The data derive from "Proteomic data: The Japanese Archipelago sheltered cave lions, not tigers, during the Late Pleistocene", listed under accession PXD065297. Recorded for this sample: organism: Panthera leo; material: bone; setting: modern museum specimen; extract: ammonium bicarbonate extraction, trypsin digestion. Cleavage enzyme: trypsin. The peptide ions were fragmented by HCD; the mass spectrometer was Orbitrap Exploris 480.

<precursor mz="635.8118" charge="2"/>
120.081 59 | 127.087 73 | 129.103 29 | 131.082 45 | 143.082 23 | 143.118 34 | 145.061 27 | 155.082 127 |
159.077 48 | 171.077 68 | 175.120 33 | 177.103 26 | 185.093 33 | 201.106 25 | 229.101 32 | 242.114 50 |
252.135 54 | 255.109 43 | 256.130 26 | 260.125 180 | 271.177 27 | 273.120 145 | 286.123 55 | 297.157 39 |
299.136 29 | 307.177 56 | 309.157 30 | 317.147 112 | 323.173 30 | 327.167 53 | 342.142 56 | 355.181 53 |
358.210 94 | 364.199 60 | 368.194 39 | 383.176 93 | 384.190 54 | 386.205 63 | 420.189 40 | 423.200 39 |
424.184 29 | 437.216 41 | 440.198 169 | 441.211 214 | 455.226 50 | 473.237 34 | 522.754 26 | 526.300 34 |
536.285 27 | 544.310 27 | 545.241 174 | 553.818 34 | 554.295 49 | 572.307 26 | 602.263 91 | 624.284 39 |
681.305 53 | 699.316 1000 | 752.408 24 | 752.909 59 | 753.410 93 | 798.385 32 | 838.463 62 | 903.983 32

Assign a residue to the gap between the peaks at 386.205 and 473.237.
The peaks are 87.032 apart, matching serine (S) with residue mass 87.032.

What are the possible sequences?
{"SAGGISVPGPMGPSG": "99%"}

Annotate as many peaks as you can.
699.316 is y8; 260.125 is y3; 545.241 is y6; 440.198 is int(PGPMG); 273.120 is b4; 155.082 is int(PG); 317.147 is y4; 358.210 is a5; 383.176 is int(PGPM); 602.263 is y7; 127.087 is int(PG-CO); 386.205 is b5; 286.123 is int(GPM); 252.135 is int(PGP); 681.305 is y8-H2O; 242.114 is y3-H2O; 455.226 is b6-H2O; 554.295 is b7-H2O; 159.077 is b2; 131.082 is a2; 255.109 is b4-H2O; 368.194 is b5-H2O; 473.237 is b6; 185.093 is int(PS); 798.385 is y9; 229.101 is int(PM); 299.136 is y4-H2O; 145.061 is y2-H2O; 544.310 is a7; 572.307 is b7; 201.106 is int(PM-CO)

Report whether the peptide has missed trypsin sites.
Missed cleavages: none.